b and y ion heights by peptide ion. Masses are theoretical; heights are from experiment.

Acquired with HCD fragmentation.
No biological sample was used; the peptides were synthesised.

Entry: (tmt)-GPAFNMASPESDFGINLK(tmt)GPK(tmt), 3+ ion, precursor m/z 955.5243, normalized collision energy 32
287.192 34 b1
376.276 25 y1
384.244 6 b2
444.308 18 y4^2
455.282 38 b3
473.328 47 y2
500.850 19 y5^2
530.350 100 y3
557.871 34 y6^2
602.350 40 b4
614.413 13 y7^2
642.924 20 y8^2
716.393 62 b5
773.971 6 y10^2
817.488 17 y11^2
847.433 52 b6
882.009 1 y12^2
887.608 44 y4
918.471 68 b7
930.535 40 y13^2
974.051 18 y14^2
1000.692 16 y5
1005.503 92 b8
1009.570 10 y15^2
1075.090 6 y16^2
1114.735 34 y6
1132.111 6 y17^2
1168.111 16 b18^2
1196.622 6 b19^2
1205.646 4 y18^2
1227.819 6 y7
1231.598 13 b10
1241.164 2 y19^2
1245.149 2 b20^2
1284.840 16 y8
1289.691 2 y20^2
1431.909 9 y9
1433.657 30 b12
1546.936 4 y10
1580.725 5 b13
1633.968 6 y11
1637.747 9 b14
1750.831 4 b15
1763.010 2 y12
1860.063 11 y13
1947.095 3 y14
1977.958 2 b17

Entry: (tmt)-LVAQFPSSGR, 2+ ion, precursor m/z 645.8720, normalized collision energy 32
175.119 35 y1
232.140 4 y2
319.172 5 y3
343.254 90 b1
406.204 3 y4
442.323 48 b2
503.257 35 y5
513.360 34 b3
641.418 78 b4
650.326 28 y6
778.384 23 y7
788.487 68 b5
849.421 69 y8
948.490 100 y9
972.572 9 b7
1059.604 7 b8
1116.625 16 b9

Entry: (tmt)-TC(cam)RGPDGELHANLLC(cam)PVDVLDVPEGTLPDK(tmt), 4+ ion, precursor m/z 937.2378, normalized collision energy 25
294.681 9 y3^2
351.223 1 y4^2
376.276 9 y1
458.729 4 b6^2
491.303 2 y2
543.306 46 y8^2
588.355 73 y3
588.640 1 b14^3
592.840 4 y9^2
608.303 2 b9^2
641.984 4 b15^3
676.833 3 b10^2
701.440 7 y4
707.357 5 b17^3
712.351 3 b11^2
745.700 23 b18^3
769.373 4 b12^2
778.723 22 b19^3
802.487 4 y5
816.417 8 b20^3
825.915 4 b13^2
844.451 5 y21^3
854.760 100 b21^3
859.509 8 y6
882.457 12 b14^2
887.782 18 b22^3
916.451 5 b6
920.133 2 b23^3
944.167 2 y24^3
962.472 17 b15^2
963.148 1 b24^3
982.155 2 b25^3
988.551 3 y7
1015.837 6 b26^3
1053.532 3 b27^3
1060.533 4 b17^2
1085.604 52 y8
1118.046 9 b18^2
1167.580 7 b19^2
1184.672 2 y9
1215.599 2 b9
1224.122 5 b20^2
1281.636 31 b21^2
1299.699 4 y10
1331.170 48 b22^2

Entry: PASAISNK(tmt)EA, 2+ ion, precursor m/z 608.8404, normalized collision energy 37
169.097 45 b2
256.129 29 b3
327.166 44 b4
576.355 20 y3
690.398 16 y4
777.430 100 y5
890.514 40 y6
961.552 14 y7
1048.584 30 y8
1119.621 12 y9

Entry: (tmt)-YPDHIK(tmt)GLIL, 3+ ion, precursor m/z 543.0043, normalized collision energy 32
132.102 2 y1
245.186 9 y2
371.690 100 b4^2
393.234 7 b1
415.292 4 y4
428.232 20 b5^2
511.850 5 y7^2
605.313 45 b3
606.861 11 b6^2
617.890 4 y9^2
635.371 7 b7^2
691.913 14 b8^2
742.372 16 b4
748.456 2 b9^2
772.549 20 y5
885.633 5 y6

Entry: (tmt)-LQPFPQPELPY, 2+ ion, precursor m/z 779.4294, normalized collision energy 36
182.081 2 y1
279.134 100 y2
343.254 15 b1
392.218 5 y3
471.313 72 b2
568.366 8 b3
618.313 1 y5
715.434 79 b4
812.487 3 b5
940.545 45 b6
1166.641 21 b8
1279.725 6 b9